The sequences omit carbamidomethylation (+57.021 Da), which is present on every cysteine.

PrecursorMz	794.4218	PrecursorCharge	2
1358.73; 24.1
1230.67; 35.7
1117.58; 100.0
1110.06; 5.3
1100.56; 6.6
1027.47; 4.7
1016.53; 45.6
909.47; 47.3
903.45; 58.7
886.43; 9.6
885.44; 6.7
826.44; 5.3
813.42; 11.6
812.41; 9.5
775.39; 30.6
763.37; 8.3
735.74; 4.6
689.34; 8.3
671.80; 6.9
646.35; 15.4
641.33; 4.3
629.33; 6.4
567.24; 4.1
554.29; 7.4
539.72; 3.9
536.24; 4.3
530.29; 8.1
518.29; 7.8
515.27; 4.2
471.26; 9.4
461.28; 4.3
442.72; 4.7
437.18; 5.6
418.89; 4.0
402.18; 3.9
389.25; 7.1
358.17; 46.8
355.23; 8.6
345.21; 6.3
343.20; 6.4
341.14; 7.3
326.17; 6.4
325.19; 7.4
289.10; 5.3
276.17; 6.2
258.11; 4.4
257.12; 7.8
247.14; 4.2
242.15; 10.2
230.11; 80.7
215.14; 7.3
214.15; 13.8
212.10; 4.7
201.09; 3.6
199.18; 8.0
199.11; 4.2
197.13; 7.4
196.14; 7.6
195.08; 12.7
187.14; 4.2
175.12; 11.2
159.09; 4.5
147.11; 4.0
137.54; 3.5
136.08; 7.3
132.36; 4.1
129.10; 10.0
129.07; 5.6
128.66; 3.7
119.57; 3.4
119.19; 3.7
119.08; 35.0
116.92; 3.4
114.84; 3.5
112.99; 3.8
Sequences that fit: {"TQQITLQEQEITR": "99%"}
PTMs: none | Monoisotopic mass: 1586.8264 Da | Mass error: +1.7 ppm | Backbone bonds with an ion: 11 of 12 | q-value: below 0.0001 | Measured neutral mass: 1586.829 Da
Annotation:
m/z 175.12: y1
m/z 276.17: y2
m/z 389.25: y3
m/z 518.29: y4
m/z 646.35: y5
m/z 775.39: y6
m/z 903.45: y7
m/z 1016.53: y8
m/z 1117.58: y9
m/z 1230.67: y10
m/z 1358.73: y11
m/z 230.11: b2
m/z 358.17: b3
m/z 471.26: b4
m/z 629.33: y5-NH3
m/z 885.44: y7-H2O
m/z 886.43: y7-NH3
m/z 1100.56: y9-NH3
m/z 212.10: b2-H2O
m/z 341.14: b3-NH3
m/z 554.29: b5-H2O
m/z 187.14: internal-IT-CO
m/z 197.13: internal-IT-H2O
m/z 214.15: internal-QI-CO
m/z 215.14: internal-IT
m/z 242.15: internal-QI
m/z 257.12: internal-QQ
m/z 258.11: internal-QE
m/z 325.19: internal-QIT-H2O
m/z 343.20: internal-QIT
Another precursor seems to contribute: LLQCYPPPEDGAVK [z=2] - y1 147.11, b3 355.23, b4 515.27, y8 812.41, y9 909.47

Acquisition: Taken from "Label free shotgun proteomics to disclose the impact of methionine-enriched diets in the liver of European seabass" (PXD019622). The sample material stems from Dicentrarchus labrax. Sample details: material: liver; time: 85 days of feeding. Digestion was done with trypsin. Data were collected on Q Exactive.